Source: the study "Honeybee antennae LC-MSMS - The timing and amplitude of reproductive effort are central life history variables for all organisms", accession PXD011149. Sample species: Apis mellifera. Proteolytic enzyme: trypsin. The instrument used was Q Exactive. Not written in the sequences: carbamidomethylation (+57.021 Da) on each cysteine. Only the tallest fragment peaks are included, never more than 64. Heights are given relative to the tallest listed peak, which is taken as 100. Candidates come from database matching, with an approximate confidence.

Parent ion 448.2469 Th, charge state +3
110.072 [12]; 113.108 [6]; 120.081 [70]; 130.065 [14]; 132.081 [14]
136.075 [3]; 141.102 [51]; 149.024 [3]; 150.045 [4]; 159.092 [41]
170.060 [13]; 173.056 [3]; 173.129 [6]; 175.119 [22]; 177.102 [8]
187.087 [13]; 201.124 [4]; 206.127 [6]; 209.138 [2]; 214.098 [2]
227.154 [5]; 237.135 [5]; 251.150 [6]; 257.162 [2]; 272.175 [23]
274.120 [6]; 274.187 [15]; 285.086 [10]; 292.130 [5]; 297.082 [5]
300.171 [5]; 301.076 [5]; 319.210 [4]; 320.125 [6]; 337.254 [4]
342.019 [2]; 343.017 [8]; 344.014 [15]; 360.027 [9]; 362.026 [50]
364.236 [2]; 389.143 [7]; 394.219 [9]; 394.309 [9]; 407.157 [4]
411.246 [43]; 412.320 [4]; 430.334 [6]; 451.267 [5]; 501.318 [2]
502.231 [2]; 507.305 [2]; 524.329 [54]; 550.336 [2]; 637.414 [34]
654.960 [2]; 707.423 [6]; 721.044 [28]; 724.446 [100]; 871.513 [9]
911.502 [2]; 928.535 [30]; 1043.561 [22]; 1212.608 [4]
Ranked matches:
- LWDGFSLLHVR [confident]
Mods: none
Monoisotopic mass: 1341.7194 Da
Precursor mass error: -0.4 ppm
Intensity explained: 65%
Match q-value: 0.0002
Protein match: Collagen alpha-5(IV) chain (LOC408551, A0A7M7GSC9)
Protein positions: 1553-1563
Organism: Apis mellifera
Annotated peaks: imm(H) at 110.072; imm(F) at 120.081; imm(W) at 159.092; internal-DG at 173.056; internal-SL-CO at 173.129; y1 at 175.119; internal-SL at 201.124; y3^2 at 206.127; internal-HV-CO at 209.138; internal-HV at 237.135; internal-LH at 251.150; y2-NH3 at 257.162; a2 at 272.175; internal-GFS-H2O at 274.120; y2 at 274.187; internal-GFS at 292.130; b2 at 300.171; y5^2 at 319.210; internal-DGF at 320.125; internal-LLH at 364.236; y3-NH3 at 394.219; internal-DGFS at 407.157; y3 at 411.246; internal-SLLH at 451.267; y4-NH3 at 507.305; y4 at 524.329; y5 at 637.414; y6-NH3 at 707.423; y6 at 724.446; y7 at 871.513; y8-NH3 at 911.502; y8 at 928.535; y9 at 1043.561; y10-NH3 at 1212.608